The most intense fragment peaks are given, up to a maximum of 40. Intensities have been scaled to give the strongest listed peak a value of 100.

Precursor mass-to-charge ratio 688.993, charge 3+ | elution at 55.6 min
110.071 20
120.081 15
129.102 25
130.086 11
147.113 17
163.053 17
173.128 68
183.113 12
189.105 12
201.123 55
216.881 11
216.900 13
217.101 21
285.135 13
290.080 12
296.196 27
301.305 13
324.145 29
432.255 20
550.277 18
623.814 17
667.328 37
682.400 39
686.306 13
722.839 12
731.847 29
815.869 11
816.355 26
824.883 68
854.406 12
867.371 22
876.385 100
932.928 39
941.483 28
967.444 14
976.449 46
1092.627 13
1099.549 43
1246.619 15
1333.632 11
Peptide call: LSLCGEESFGTGSDHIREK, 99%
Mods: none
Calculated mass: 2063.9582 Da
Share of listed intensity explained: 81%
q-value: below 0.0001
From protein: Phosphoglucomutase-1 (Pgm1, Q9D0F9)
Organism: Mus musculus
Observed mass: 2063.957 Da
Residues whose order the peaks leave open: G5-E6, G10-T11, G12-D14, H15-I16, R17-E18
Peak annotations:
110.07	Imm-H
120.08	Imm-F
129.10	y1-H2O
130.09	y1-NH3
147.11	y1
173.13	a2
183.11	b2-H2O
189.11	int LC-CO
201.12	b2
217.10	int LC
290.08	int CGE
296.20	b3-H2O
432.26	y3
550.28	y10 2+
623.81	y11 2+
667.33	y12 2+
682.40	y5
722.84	y13-H2O 2+
731.85	y13 2+
815.87	y15-H2O 2+
824.88	y15 2+
876.39	y16 2+
932.93	y17 2+
941.48	y8
967.44	y18-H2O 2+
976.45	y18 2+
1099.55	y10
1246.62	y11

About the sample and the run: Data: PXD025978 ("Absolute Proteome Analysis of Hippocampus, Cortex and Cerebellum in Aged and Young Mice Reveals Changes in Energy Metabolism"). Biological source: Mus musculus. Digestion of the proteins employed trypsin. Acquisition details: instrument Q Exactive HF, fragmentation HCD.